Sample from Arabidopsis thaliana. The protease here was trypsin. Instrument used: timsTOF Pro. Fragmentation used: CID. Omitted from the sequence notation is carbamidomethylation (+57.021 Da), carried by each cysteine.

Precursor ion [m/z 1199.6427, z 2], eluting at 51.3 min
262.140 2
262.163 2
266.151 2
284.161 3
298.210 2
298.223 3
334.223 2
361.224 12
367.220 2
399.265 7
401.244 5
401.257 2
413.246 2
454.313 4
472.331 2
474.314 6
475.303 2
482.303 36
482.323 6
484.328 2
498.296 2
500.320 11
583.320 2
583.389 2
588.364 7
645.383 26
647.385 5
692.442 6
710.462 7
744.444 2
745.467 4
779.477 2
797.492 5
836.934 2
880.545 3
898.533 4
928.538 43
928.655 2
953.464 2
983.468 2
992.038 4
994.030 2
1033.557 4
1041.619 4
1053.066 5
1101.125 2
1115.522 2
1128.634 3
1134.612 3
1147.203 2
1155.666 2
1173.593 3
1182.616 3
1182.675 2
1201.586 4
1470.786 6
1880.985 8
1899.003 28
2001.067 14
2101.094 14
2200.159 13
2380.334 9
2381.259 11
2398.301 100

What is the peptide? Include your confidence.
VVVTTPLSTCNANLPSVGNLVSR
Probability: 0.99

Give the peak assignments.
parent at 2398.301, y9 at 928.538, b5-H2O at 482.303, y18 at 1899.003, y6 at 645.383, y20 at 2101.094, y21 at 2200.159, y3 at 361.224, b5 at 500.320, y18-H2O at 1880.985, b7 at 710.462, y5 at 588.364, b4 at 399.265, y4 at 474.314, b7-H2O at 692.442, b14 at 1470.786, int. VVTT at 401.244, b8 at 797.492, y10 at 1041.619, b9 at 898.533, int. PSV at 284.161, b8-H2O at 779.477, int. PSV-H2O at 266.151, y7 at 744.444, int. TTPL at 413.246, y11 at 1155.666

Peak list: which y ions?
y3, y4, y5, y6, y7, y9, y10, y11, y18, y20 and y21.

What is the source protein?
Pollen Ole e 1 allergen and extensin family protein (At3g16660, Q9LUR8), residues 163 to 185; number of other genes with the same peptide: 1.

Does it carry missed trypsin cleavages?
No, none.